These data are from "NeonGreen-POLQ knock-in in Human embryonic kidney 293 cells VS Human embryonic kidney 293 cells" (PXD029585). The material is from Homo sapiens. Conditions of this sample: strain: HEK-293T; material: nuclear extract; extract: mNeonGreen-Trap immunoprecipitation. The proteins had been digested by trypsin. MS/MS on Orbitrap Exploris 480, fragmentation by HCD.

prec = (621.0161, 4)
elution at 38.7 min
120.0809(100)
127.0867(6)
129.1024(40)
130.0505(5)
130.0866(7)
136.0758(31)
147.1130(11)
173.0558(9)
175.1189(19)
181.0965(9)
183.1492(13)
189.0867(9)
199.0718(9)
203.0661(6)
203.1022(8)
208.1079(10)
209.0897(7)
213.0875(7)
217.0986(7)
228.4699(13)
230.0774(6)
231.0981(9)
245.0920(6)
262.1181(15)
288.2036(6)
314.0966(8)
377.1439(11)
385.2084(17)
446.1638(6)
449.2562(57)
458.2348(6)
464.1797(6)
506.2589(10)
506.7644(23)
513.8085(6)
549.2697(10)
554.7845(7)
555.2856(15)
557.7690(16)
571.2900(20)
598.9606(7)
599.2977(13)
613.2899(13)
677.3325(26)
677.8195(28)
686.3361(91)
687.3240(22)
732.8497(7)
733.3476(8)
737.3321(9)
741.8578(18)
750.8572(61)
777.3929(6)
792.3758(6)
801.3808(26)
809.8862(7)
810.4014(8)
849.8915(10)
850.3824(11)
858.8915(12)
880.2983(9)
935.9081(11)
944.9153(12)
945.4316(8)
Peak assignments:
ion	m/z
y1	147.1130
y6++	449.2562
y7++	506.7644
y8++	571.2900
y10++	686.3361
y11++	750.8572
y12++	801.3808
y13++	858.8915
y15++	944.9153
b2	262.1181
b3	377.1439
b4	464.1797
b8	880.2983
y1-H2O	129.1024
y1-NH3	130.0866
y10-H2O++	677.3325
y10-NH3++	677.8195
y11-H2O++	741.8578
y12-H2O++	792.3758
y13-H2O++	849.8915
y13-NH3++	850.3824
y15-H2O++	935.9081
b2-NH3	245.0920
b4-H2O	446.1638
internal GD	173.0558
internal DS	203.0661
internal TE-CO	203.1022
internal TE-H2O	213.0875
internal ND	230.0774
internal TE	231.0981
Imm-F	120.0809
Imm-Y	136.0758
Leading candidate: FNDSEGDDTEETEDYRQFRK, probability 99%
Modifications: none | Chemical formula: C103H149N29O43 | Calculated monoisotopic mass: 2480.0364 Da | Mass error: -0.4 ppm | Intensity explained: 69% | Cleavages seen: 12 of 19 | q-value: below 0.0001 | Order not shown by the fragments: F1-N2, G6-D7, E11-T12, Y15-R19